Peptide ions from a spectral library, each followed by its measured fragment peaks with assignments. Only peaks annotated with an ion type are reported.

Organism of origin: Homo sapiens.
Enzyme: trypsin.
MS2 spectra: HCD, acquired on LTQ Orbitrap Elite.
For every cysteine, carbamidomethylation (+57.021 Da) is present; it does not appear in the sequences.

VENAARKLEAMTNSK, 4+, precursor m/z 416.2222
129.102 [100] "y1-H2O"
130.086 [45] "y1-NH3"
147.112 [62] "y1"
201.123 [72] "a2"
216.097 [14] "internal TN"
216.134 [17] "y2-H2O"
226.081 [35] "internal EN-H2O"
229.118 [29] "b2"
233.093 [13] "internal MT"
234.144 [66] "y2"
244.093 [15] "internal EN"
331.159 [23] "y3-NH3"
348.186 [38] "y3"
414.197 [13] "b4"
440.575 [25] "y12 3+"
449.235 [98] "y4"
478.591 [44] "y13 3+"
521.601 [43] "y14 3+"
521.938 [50] "y14 3+ isotope"
580.274 [68] "y5"
616.331 [14] "y11-NH3 2+"
624.840 [52] "y11 2+"
651.314 [75] "y6"
651.844 [16] "y12-NH3 2+"
660.356 [83] "y12 2+"
708.864 [21] "y13-NH3 2+"
717.379 [18] "y13 2+"
717.876 [20] "y13 2+ isotope"
762.339 [16] "y7-H2O"
780.356 [43] "y7"
Assignment confidence: confident